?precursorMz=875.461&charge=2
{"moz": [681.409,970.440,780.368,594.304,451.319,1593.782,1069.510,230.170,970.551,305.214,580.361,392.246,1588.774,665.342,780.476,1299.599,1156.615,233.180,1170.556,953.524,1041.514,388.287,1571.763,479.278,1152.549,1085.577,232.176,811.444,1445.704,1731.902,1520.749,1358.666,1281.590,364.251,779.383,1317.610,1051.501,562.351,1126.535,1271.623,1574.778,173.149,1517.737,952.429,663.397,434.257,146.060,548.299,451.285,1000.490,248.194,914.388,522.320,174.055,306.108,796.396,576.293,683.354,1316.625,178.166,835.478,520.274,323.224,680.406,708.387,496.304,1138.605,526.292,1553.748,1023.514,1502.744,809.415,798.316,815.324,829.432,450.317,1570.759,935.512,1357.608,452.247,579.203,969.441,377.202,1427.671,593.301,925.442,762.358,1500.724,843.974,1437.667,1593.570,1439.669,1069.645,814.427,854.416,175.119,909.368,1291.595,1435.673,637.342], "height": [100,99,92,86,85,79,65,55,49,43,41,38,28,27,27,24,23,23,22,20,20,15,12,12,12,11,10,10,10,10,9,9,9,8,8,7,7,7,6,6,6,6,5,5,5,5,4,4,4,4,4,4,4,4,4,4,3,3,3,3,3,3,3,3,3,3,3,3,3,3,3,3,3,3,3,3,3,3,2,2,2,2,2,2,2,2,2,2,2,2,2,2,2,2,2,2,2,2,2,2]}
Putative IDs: {"[+304.2071]-SSDADW[+3.9949]VTEK[+304.2071]": 0.90}
Modified residues: a TMTpro tag on the N-terminus, oxidation to kynurenine on W6 and a TMTpro tag on K10 | Elemental formula: C63[13C]14H122N14[15N]4O27 | Explained intensity: 69% | Backbone bonds with an ion: 9 of 9
Ion assignments: 305.214 = cleaved tag, 306.108 = int DW[+3.9949], 364.251 = a1, 392.246 = b1, 451.285 = a2, 451.319 = y1, 479.278 = b2, 562.351 = y2-18, 576.293 = b3-18, 580.361 = y2, 594.304 = b3, 637.342 = a4, 663.397 = y3-18, 665.342 = b4, 681.409 = y3, 762.358 = b5-18, 780.368 = b5, 780.476 = y4, 952.429 = b6-18, 953.524 = y5-17, 970.440 = b6, 970.551 = y5, 1041.514 = a7, 1051.501 = b7-18, 1069.510 = b7, 1085.577 = y6, 1138.605 = y7-18, 1152.549 = b8-18, 1156.615 = y7, 1170.556 = b8, 1281.590 = b9-18, 1299.599 = b9, 1358.666 = y9

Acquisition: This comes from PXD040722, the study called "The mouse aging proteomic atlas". organism=Mus musculus. Recorded for this sample: strain: C57BL/6J; genotype: wild type; mixed in run: ages 6, 15, 24 and 30 months. Enzyme used for proteolysis: trypsin. MS/MS acquired on Orbitrap Fusion Lumos.